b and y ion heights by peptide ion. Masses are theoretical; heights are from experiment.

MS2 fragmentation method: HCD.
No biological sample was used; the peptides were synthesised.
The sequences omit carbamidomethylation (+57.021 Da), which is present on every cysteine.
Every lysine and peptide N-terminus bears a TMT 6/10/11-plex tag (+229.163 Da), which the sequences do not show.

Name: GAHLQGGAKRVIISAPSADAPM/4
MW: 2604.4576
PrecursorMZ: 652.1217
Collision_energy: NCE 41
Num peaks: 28
150.058 3 y1
247.111 100 y2
248.147 3 b3^2+
287.192 2 b1
318.148 2 y3
358.229 6 b2
368.719 2 b5^2+
478.961 2 b10^3+
495.288 9 b3
511.984 2 b11^3+
549.679 4 b12^3+
587.373 4 b13^3+
608.372 3 b4
616.384 11 b14^3+
639.888 1 b9^2+
640.063 14 b15^3+
672.414 3 b16^3+
701.425 7 b17^3+
717.938 1 b10^2+
725.104 2 b18^3+
736.430 2 b5
763.446 28 b19^3+
767.473 2 b11^2+
824.015 2 b12^2+
880.557 2 b13^2+
924.073 3 b14^2+
959.591 2 b15^2+
1144.666 1 b19^2+

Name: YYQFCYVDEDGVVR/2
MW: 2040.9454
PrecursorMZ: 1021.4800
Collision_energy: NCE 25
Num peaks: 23
175.119 18 y1
274.187 3 y2
373.256 1 y3
393.234 32 b1
430.277 100 y4
545.304 14 y5
556.297 16 b2
674.347 55 y6
684.355 22 b3
789.374 6 y7
831.424 11 b4
888.442 4 y8
991.455 10 b5
1051.505 6 y9
1154.518 6 b6
1211.536 6 y10
1253.586 6 b7
1358.604 6 y11
1368.613 15 b8
1486.663 3 y12
1497.656 2 b9
1612.683 9 b10
1649.726 3 y13

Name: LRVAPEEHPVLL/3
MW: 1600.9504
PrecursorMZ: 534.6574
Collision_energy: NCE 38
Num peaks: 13
132.102 1 y1
245.186 5 y2
250.181 1 b2^2+
441.307 2 y4
448.282 8 b6^2+
512.803 53 b7^2+
581.333 100 b8^2+
629.859 3 b9^2+
630.359 2 y11^2+
679.393 2 b10^2+
895.556 2 b6
1024.599 14 b7
1161.658 1 b8

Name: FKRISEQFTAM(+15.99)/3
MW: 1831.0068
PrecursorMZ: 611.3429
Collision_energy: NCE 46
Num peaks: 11
166.053 100 y1
237.090 25 y2
367.752 3 b2^2+
377.239 6 b1
445.802 6 b3^2+
502.344 1 b4^2+
545.860 5 b5^2+
610.382 37 b6^2+
674.411 28 b7^2+
747.945 5 b8^2+
798.469 1 b9^2+

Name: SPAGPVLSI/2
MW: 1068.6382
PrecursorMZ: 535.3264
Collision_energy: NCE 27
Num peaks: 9
132.102 10 y1
219.134 64 y2
317.202 3 b1
332.218 10 y3
485.292 7 b3
542.314 50 b4
738.435 100 b6
851.519 42 b7
938.551 4 b8

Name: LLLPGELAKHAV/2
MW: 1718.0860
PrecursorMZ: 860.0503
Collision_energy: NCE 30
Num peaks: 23
326.182 8 y3
343.254 31 b1
456.338 57 b2
569.422 100 b3
575.843 9 y9^2+
632.385 4 y10^2+
666.475 1 b4
683.440 8 y4
688.927 3 y11^2+
697.463 18 b9^2+
723.497 1 b5
754.477 5 y5
765.992 34 b10^2+
801.511 39 b11^2+
852.539 7 b6
867.561 7 y6
965.623 2 b7
1036.660 3 b8
1053.625 4 y8
1150.678 82 y9
1263.762 14 y10
1376.846 11 y11
1393.918 3 b9

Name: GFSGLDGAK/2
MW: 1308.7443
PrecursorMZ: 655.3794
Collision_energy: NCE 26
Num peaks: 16
287.192 8 b1
376.276 14 y1
434.260 14 b2
447.313 3 y2
504.334 100 y3
521.292 8 b3
578.314 5 b4
619.361 15 y4
691.398 9 b5
732.445 4 y5
789.467 9 y6
806.425 90 b6
863.446 3 b7
876.499 15 y7
934.483 9 b8
1023.567 6 y8

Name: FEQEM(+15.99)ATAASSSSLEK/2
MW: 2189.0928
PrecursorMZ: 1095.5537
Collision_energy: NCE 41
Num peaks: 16
376.276 100 y1
377.239 56 b1
505.318 44 y2
506.281 87 b2
618.402 23 y3
634.340 58 b3
705.434 25 y4
763.382 65 b4
792.466 18 y5
879.498 16 y6
910.418 4 b5
966.531 20 y7
1037.568 14 y8
1108.605 17 y9
1209.652 4 y10
1280.690 6 y11